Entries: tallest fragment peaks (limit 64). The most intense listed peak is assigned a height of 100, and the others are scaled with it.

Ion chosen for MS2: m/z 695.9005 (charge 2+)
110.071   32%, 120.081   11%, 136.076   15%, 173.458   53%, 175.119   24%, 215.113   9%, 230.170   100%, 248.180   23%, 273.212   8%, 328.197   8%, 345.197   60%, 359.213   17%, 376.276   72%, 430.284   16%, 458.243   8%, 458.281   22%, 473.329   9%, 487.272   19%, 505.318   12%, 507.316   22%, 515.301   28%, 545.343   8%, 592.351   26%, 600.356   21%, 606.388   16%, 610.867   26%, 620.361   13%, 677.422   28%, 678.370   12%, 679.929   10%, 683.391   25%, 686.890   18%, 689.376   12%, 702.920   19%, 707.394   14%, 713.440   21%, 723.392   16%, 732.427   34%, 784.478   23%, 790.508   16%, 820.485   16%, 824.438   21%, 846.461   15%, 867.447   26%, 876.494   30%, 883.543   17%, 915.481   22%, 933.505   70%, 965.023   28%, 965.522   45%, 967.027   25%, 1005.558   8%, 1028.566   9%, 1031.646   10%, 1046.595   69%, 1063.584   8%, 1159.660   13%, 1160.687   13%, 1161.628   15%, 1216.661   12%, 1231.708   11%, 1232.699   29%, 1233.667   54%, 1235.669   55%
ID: (+229.16)-DLGPAYSILGR
Estimated probability: 0.99
Modified residues: a TMT 6/10/11-plex tag on the N-terminus | Precursor error: +3.3 ppm | Backbone bonds with an ion: 8 of 10 | From protein: Ciliary microtubule associated protein 1A (CIMAP1A, Q96PU9) | Protein positions: 82-92 | Observed mass: 1389.786 Da
Interpreted peaks: whole tag at 230.170, b7 at 933.505, y10 at 1046.595, b1 at 345.197, y8 at 876.494, b3 at 515.301, b5 at 683.391, y1 at 175.119, b7-H2O at 915.481, b2 at 458.281, precursor-H2O^2 at 686.890, a2 at 430.284, immonium Y at 136.076, b6 at 846.461, b9 at 1159.660, b10 at 1216.661, y2-NH3 at 215.113, b8-H2O at 1028.566, y5 at 545.343, y3-NH3 at 328.197
Looks chimeric with: (+229.16)-EQLLAVMK(+229.16), charge 2, m/z 695.43; its peaks: y1 at 376.276, b2 at 487.272, y2 at 507.316, b3 at 600.356, y3 at 606.388, y4 at 677.422, b4 at 713.440, b5 at 784.478, y5 at 790.508, b6 at 883.543, y7 at 1031.646

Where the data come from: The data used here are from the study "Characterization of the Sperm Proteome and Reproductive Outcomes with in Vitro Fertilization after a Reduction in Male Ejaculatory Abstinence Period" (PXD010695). The sample is from Homo sapiens. Conditions of this sample: material: sperm from semen; clinical group: normal. The proteins were cleaved with trypsin. The instrument in this experiment was Orbitrap Fusion; ions were fragmented by HCD.